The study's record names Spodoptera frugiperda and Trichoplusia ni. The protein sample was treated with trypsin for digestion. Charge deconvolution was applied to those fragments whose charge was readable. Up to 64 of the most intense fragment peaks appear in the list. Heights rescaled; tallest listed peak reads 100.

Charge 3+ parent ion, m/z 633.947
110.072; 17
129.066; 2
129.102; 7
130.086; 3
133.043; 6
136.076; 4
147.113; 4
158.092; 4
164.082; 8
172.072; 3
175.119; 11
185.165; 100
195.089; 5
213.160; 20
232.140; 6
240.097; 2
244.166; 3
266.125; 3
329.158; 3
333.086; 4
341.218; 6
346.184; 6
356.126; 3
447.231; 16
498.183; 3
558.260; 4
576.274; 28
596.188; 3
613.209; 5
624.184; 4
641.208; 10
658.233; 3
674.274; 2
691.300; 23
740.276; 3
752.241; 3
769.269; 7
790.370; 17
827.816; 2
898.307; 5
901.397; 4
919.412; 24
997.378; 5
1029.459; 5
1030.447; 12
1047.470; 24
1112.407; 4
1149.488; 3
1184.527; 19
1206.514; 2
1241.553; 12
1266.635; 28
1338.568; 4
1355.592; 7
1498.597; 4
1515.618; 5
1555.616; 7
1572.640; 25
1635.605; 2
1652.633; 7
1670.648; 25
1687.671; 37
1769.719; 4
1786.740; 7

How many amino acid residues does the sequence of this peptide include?
A total of 17 residues.

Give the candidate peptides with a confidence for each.
IVN[+0.9840]GC[+57.0215]NGHQEVDETNGR (firm, 98%)

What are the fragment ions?
- 175.119: y1
- 232.140: y2
- 346.184: y3
- 447.231: y4
- 576.274: y5
- 691.300: y6
- 790.370: y7
- 919.412: y8
- 1047.470: y9
- 1184.527: y10
- 1241.553: y11
- 1355.592: y12
- 1515.618: y13
- 1572.640: y14
- 1687.671: y15
- 1786.740: y16
- 213.160: b2
- 158.092: y1-NH3
- 329.158: y3-NH3
- 558.260: y5-H2O
- 674.274: y6-NH3
- 901.397: y8-H2O
- 1029.459: y9-H2O
- 1030.447: y9-NH3
- 1338.568: y12-NH3
- 1498.597: y13-NH3
- 1555.616: y14-NH3
- 1670.648: y15-NH3
- 1769.719: y16-NH3
- 185.165: a2
- 172.072: internal-NG
- 195.089: internal-GH
- 266.125: internal-HQ
- 333.086: internal-N[+0.9840]GC[+57.0215]
- 110.072: immonium H
- 133.043: immonium C(cam)